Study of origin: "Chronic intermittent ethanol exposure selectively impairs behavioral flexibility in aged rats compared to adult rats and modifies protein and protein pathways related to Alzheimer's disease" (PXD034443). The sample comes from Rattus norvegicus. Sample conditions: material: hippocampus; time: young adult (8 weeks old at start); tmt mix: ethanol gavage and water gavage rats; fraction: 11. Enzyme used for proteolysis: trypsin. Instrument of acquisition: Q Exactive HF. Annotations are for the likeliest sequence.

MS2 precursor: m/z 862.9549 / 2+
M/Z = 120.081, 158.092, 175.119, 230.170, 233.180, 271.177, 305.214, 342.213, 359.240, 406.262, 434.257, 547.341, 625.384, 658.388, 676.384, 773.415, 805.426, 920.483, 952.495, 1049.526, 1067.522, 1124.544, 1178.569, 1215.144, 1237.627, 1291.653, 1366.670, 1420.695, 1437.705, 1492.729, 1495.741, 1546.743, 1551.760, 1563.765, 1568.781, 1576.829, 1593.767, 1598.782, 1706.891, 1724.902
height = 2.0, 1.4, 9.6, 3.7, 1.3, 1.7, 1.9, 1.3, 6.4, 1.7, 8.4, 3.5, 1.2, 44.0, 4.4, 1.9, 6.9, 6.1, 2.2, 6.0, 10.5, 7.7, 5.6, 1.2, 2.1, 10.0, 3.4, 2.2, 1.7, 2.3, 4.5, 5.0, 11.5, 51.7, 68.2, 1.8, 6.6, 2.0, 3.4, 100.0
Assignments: 175.119 y1; 359.240 y3; 658.388 y6; 773.415 y7; 920.483 y8; 1049.526 y9; 1178.569 y10; 1291.653 y11; 434.257 b1; 547.341 b2; 676.384 b3; 805.426 b4; 952.495 b5; 1067.522 b6; 1124.544 b7; 1237.627 b8; 1366.670 b9; 1437.705 b10; 158.092 y1-NH3; 271.177 y2-NH3; 342.213 y3-NH3; 406.262 a1; 1724.902 p; 120.081 imm(F); 305.214 intact tag
Leading candidate: [+304.2071]-EIEEFDGLEALR, 99%
Modifications: a TMTpro tag on the N-terminus | Molecular formula: C70[13C]7H122N16[15N]2O26 | Theoretical neutral mass: 1723.8953 Da | Precursor mass error: -0.0 ppm | Intensity explained: 60% | Measured neutral mass: 1723.895 Da | Order not fixed by the main ion series: none